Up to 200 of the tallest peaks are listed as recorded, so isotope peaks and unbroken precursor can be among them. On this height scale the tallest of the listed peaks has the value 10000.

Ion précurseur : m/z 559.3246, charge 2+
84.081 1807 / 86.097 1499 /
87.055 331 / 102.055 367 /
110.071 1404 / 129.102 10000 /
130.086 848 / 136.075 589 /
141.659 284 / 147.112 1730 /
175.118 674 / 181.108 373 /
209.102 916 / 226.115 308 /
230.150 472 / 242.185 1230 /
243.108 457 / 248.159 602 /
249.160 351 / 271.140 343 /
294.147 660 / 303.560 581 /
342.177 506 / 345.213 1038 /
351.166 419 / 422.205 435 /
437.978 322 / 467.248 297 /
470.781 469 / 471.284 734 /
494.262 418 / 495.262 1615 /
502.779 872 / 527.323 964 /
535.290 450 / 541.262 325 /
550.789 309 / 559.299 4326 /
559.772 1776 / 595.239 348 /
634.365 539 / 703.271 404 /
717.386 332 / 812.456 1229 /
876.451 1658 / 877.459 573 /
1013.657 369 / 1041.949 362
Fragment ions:
y1	147.112
y2	294.147
y3	422.205
y4	535.290
y7	876.451
y8²⁺	502.779
b2	242.185
y1-H2O	129.102
y1-NH3	130.086
y2-CH4SO	230.150
y7-CH4SO	812.456
y8-CH4SO²⁺	470.781
y8-NH3²⁺	494.262
p-CH4SO²⁺	527.323
int(NQV)	342.177
immonium K-NH3	84.081
immonium L/I	86.097
immonium N	87.055
y7 isotope	877.459
Candidate: LKNQVIQM(+15.99)K, probability 99%
Elemental formula: C48H88N14O14S
Monoisotopic mass: 1116.6325 Da
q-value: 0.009
Protein match: C-1-tetrahydrofolate synthase, cytoplasmic (MTHFD1, A4FUD0)
Order not shown by the fragments: N3-V5

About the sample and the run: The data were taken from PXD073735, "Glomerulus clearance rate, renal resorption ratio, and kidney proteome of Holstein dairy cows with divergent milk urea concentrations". Taxonomy: Bos taurus. Sample details: strain: German Holstein; material: kidney cortex and medulla; medium: total mixed ration, 15% crude protein. Enzymatic digestion was performed using trypsin. The experiment used Q Exactive HF as its mass spectrometer.